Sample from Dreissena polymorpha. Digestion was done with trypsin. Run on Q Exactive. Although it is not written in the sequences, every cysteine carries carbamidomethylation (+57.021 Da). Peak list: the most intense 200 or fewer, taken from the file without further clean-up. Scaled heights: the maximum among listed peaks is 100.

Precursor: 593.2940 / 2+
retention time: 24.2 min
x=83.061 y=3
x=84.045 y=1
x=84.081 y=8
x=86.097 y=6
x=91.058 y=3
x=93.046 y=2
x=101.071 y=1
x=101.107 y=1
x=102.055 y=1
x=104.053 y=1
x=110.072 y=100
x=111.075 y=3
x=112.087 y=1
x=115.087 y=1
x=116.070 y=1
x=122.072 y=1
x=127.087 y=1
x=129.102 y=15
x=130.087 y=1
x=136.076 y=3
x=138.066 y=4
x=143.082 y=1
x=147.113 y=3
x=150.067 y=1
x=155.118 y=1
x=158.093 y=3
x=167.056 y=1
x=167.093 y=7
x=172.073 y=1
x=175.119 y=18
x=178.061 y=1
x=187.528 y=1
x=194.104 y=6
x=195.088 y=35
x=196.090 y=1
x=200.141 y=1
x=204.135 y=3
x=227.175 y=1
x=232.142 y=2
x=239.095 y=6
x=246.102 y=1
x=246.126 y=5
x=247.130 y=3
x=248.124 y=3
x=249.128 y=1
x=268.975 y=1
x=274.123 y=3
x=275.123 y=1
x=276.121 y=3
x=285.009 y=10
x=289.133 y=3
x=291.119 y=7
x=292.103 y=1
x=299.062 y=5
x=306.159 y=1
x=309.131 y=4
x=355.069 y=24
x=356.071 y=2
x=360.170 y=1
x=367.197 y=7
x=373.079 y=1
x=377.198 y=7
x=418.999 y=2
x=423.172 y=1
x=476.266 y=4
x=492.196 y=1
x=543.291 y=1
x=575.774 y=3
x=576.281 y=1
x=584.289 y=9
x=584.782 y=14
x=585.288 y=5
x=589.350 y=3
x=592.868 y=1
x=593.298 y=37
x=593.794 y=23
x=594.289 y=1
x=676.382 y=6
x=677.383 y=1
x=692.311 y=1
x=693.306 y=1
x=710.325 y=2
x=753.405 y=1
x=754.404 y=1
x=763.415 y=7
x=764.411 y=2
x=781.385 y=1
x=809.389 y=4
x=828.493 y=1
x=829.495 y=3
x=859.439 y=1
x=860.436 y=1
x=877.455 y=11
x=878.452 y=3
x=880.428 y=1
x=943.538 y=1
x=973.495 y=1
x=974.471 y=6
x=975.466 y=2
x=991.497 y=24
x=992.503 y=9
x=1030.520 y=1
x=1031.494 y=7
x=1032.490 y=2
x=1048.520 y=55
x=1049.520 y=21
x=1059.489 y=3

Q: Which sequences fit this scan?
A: HGNNSSLVAMR - near certain

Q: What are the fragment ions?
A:
L/I immonium: 86.097
M immonium: 104.053
H immonium: 110.072
H immonium iso1: 111.075
R-17 immonium: 112.087
y1-17: 158.093
a2: 167.093
internal GN: 172.073
y1: 175.119
b2: 195.088
b2 iso1: 196.090
y2-17: 289.133
b3-18: 291.119
b3-17: 292.103
y2: 306.159
b3: 309.131
y3-17: 360.170
y3: 377.198
b4: 423.172
y4: 476.266
b5-18: 492.196
parent-18^2+: 584.289
parent-17^2+: 584.782
parent-17^2+ iso1: 585.288
y5: 589.350
parent^2+: 593.298
y6: 676.382
y6 iso1: 677.383
b7-18: 692.311
b7: 710.325
y7: 763.415
b8: 809.389
y8-18: 859.439
y8-17: 860.436
y8: 877.455
y8 iso1: 878.452
b9: 880.428
y9-18: 973.495
y9-17: 974.471
y9-17 iso1: 975.466
y9: 991.497
y9 iso1: 992.503
y10-18: 1030.520
y10-17: 1031.494
y10-17 iso1: 1032.490
y10: 1048.520
y10 iso1: 1049.520

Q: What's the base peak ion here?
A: m/z 110.072 is due to H immonium, that is, the immonium ion of histidine.

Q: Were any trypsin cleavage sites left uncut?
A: None.

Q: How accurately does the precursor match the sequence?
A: Calculation gives m/z 593.2933, hence an error of +1.2 ppm.

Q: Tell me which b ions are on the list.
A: b2, b3, b4, b7, b8 and b9.